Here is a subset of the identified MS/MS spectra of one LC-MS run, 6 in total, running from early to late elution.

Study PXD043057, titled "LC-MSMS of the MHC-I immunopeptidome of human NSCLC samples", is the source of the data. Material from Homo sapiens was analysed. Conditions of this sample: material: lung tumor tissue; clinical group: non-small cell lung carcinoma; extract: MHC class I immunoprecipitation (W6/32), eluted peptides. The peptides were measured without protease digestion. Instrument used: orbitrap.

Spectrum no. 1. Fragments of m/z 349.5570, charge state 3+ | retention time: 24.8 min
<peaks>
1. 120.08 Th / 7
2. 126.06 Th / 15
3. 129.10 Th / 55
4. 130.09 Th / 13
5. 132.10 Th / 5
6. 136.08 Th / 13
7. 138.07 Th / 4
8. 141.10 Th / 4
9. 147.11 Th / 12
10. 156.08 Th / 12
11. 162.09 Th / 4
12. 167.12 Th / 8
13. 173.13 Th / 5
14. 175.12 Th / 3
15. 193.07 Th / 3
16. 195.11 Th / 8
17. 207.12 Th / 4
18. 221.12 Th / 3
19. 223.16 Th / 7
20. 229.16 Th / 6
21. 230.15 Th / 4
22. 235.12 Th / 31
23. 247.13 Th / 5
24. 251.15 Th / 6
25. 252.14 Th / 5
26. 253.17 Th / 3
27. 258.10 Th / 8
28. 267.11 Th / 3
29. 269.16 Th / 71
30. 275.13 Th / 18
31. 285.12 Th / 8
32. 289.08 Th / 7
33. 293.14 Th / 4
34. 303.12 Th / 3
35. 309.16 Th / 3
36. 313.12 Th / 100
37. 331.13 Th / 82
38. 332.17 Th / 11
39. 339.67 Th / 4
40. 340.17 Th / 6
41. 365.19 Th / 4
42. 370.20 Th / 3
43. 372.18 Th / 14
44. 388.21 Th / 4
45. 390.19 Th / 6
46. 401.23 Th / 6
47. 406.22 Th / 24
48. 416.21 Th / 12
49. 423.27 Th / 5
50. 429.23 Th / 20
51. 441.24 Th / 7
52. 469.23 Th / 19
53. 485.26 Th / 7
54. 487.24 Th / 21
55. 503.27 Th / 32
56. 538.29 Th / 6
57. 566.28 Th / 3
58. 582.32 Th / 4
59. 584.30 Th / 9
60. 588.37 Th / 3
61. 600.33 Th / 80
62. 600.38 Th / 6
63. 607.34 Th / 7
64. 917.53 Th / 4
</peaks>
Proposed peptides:
- KTTKLQLSK - strong, 85%
- something unlisted - very weak, 15%
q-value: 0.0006
Assignments:
129.10  y1-H2O
130.09  y1-NH3
147.11  y1
230.15  b2
588.37  y5

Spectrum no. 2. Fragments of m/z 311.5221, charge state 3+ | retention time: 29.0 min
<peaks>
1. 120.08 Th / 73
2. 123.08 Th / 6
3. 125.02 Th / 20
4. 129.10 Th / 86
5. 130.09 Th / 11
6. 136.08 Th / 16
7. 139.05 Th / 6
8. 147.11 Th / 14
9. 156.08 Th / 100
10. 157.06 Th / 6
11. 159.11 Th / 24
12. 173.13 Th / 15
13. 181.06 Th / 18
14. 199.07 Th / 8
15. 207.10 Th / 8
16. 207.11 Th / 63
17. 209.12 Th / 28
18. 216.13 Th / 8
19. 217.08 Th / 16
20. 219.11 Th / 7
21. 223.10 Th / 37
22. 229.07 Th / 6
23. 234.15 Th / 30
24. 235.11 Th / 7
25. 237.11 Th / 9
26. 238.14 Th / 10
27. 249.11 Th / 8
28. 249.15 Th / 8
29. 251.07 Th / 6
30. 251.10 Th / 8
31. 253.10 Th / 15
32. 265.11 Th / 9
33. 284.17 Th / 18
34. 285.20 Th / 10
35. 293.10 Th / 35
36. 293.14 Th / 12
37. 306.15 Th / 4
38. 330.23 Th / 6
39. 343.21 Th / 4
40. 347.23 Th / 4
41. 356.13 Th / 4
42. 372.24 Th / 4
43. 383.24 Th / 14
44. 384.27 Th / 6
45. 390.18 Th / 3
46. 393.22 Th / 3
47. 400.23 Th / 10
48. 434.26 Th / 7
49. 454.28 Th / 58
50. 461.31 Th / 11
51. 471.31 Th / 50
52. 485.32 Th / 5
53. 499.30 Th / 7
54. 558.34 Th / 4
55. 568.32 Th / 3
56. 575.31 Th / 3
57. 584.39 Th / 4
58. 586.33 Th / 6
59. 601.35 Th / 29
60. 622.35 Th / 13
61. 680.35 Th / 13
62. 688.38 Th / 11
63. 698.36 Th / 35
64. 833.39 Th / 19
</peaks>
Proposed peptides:
- SVRGVSISK - strong, 90%
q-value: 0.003
Assignments:
129.10  y1-H2O
130.09  y1-NH3
147.11  y1
159.11  a2
216.13  y2-H2O
234.15  y2
343.21  b3
347.23  y3
372.24  a4
400.23  b4
434.26  y4
471.31  a5
499.30  b5
558.34  a6
568.32  b6-H2O
586.33  b6

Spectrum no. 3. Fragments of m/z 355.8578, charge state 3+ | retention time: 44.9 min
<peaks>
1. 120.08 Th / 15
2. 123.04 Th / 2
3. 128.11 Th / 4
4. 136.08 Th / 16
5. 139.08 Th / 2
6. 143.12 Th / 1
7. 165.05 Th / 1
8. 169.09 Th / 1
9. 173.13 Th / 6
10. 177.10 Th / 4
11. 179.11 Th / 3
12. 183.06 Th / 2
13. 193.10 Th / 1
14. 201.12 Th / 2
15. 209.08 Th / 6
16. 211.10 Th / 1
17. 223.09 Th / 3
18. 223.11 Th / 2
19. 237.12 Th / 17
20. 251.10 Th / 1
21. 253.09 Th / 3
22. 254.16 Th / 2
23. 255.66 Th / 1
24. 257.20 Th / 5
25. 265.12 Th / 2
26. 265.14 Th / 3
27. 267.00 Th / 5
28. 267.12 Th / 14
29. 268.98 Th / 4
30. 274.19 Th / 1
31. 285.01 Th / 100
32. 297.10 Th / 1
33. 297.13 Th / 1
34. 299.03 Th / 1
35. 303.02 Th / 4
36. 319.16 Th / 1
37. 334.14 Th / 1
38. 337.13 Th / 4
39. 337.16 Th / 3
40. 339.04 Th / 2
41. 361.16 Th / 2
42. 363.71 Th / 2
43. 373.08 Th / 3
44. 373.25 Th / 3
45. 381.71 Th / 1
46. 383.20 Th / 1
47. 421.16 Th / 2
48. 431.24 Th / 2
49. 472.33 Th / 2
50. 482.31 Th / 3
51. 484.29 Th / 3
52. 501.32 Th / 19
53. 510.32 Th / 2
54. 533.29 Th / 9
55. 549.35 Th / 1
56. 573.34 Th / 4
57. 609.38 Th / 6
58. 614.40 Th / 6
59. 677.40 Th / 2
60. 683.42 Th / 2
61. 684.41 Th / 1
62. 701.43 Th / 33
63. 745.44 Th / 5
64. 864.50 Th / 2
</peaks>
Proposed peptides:
- GFDHHVVRV - strong, 90%
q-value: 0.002
Assignments:
120.08  immonium F
177.10  a2
274.19  y2
373.25  y3
431.24  y7++
472.33  y4
533.29  precursor++
609.38  y5

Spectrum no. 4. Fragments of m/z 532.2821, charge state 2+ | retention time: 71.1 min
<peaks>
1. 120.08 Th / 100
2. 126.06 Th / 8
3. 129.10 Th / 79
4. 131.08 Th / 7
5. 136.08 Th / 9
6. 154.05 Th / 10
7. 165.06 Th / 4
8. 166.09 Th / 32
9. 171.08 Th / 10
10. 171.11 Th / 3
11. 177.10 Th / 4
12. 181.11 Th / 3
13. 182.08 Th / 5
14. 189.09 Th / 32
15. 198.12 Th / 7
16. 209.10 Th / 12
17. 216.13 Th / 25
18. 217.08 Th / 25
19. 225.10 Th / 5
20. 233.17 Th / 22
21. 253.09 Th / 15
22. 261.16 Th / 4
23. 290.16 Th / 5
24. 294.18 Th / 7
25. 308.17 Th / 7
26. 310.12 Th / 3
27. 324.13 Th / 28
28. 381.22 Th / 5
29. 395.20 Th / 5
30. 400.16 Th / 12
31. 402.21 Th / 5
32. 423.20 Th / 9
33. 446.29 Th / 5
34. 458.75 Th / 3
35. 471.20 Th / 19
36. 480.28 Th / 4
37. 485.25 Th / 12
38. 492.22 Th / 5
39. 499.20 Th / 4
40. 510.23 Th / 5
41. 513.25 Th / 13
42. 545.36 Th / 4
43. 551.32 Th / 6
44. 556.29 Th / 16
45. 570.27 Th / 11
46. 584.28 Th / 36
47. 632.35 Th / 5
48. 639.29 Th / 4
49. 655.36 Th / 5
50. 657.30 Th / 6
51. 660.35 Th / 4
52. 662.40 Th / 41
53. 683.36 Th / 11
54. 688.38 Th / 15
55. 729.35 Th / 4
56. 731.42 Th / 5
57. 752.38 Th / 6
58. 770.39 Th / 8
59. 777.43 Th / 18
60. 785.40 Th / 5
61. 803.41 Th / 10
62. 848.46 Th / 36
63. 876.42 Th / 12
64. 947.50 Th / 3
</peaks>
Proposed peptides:
- LFDHAVSKF - very strong, 99%
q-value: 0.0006
Assignments:
120.08  immonium F
166.09  y1
233.17  a2
261.16  b2
294.18  y2
308.17  int(HAV)
324.13  int(DHA)
381.22  y3
395.20  int(HAVS)
400.16  int(FDH)
402.21  y7++
423.20  int(DHAV)
471.20  int(FDHA)
480.28  y4
485.25  a4
513.25  b4
551.32  y5
556.29  a5
584.28  b5
655.36  a6
683.36  b6
688.38  y6
752.38  b7-H2O
770.39  b7
785.40  y7-H2O
803.41  y7
Apparently also in the isolation window: SEADIRGFVA (2+, m/z 532.77): b2 217.08, y6 662.40, y7 777.43, y8 848.46, b8 876.42

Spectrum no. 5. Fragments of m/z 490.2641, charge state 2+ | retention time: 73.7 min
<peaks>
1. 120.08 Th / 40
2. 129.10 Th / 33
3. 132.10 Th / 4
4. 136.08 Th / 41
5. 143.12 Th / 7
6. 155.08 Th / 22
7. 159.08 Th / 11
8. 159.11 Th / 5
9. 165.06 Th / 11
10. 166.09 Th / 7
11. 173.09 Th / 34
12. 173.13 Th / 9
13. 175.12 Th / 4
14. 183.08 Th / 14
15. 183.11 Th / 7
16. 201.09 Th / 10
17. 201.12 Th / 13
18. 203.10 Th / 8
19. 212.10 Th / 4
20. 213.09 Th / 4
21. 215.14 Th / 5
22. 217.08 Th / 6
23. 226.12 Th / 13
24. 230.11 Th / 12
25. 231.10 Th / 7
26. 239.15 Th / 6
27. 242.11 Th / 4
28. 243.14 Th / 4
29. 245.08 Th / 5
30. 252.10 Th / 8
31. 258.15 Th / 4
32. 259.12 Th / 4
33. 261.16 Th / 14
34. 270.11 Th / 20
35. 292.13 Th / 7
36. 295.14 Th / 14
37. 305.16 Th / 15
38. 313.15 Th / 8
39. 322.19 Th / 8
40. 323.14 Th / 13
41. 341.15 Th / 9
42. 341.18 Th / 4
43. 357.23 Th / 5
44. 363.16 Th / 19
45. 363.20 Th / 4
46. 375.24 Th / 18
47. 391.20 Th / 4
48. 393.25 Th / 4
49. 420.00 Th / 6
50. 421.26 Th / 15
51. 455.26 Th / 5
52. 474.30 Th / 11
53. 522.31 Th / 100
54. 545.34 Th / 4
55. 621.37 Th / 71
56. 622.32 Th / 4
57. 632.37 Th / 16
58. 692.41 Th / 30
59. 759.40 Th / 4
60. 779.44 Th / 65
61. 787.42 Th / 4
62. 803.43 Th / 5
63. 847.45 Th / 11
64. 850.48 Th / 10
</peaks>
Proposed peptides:
- EASAVTVRF - very strong, 99%
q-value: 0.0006
Assignments:
120.08  immonium F
159.08  int(AS)
166.09  y1
173.09  a2
173.13  int(VT-CO)
183.08  b2-H2O
183.11  int(VT-H2O)
201.09  b2
201.12  int(VT)
212.10  int(ASA-H2O)
230.11  int(ASA)
258.15  int(SAV)
270.11  b3-H2O
305.16  y2-NH3
322.19  y2
341.15  b4-H2O
357.23  int(TVR)
421.26  y3
522.31  y4
621.37  y5
692.41  y6
779.44  y7
850.48  y8

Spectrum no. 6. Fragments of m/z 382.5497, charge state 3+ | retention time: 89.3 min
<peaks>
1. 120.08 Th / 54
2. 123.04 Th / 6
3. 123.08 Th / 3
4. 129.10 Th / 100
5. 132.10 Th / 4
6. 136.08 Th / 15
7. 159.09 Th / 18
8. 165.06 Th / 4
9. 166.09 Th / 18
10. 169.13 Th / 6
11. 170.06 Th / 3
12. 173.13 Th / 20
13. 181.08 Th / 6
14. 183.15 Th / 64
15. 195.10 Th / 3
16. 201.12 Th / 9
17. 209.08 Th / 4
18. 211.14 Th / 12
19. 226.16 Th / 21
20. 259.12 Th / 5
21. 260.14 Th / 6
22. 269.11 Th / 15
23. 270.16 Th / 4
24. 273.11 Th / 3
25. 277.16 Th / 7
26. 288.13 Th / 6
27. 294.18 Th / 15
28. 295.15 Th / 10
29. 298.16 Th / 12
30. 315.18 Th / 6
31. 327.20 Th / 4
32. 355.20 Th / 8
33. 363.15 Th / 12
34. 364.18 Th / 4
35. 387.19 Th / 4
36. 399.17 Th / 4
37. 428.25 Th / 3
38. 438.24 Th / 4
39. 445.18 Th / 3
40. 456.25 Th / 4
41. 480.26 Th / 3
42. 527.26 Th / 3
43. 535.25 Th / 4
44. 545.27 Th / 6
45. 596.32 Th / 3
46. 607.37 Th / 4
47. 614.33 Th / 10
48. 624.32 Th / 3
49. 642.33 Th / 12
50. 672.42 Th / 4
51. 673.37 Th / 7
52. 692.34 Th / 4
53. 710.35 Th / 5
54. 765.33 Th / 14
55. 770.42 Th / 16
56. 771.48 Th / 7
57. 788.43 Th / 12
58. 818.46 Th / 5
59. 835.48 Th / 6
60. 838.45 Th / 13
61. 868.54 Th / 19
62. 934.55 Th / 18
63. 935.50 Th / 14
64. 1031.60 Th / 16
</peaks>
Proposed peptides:
- PLPKETWKF - very strong, 99%
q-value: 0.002
Assignments:
120.08  immonium F
159.09  immonium W
166.09  y1
183.15  a2
211.14  b2
277.16  y2-NH3
294.18  y2
355.20  int(PKE)
456.25  int(PKET)
480.26  y3
545.27  int(KETW)
642.33  int(PKETW)
692.34  y5-H2O
710.35  y5
770.42  int(PKETWK)
838.45  y6
935.50  y7